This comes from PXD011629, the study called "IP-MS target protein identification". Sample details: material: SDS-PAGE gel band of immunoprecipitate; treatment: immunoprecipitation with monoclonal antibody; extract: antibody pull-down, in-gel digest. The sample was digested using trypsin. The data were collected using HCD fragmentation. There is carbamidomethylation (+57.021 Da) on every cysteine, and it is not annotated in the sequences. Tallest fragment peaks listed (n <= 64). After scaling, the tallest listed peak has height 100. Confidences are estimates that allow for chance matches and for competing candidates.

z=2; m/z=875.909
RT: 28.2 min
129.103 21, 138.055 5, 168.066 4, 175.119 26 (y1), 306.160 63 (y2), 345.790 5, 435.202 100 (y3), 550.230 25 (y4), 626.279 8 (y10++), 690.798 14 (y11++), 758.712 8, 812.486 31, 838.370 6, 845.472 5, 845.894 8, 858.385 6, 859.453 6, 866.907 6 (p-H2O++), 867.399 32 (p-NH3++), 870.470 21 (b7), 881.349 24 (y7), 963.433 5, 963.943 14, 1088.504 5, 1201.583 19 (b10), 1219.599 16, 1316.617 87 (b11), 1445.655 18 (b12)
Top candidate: KIEEVRDAMEN[+0.9840]EMR
Certainty: 99%
Other contenders: nothing close
Bonds covered: 7 of 13
Protein: MICOS complex subunit MIC60 (IMMT, Q16891)
Location: 467-480
Species: Homo sapiens
Residues the ladder does not order: K1-E3, V5-D7, A8-E10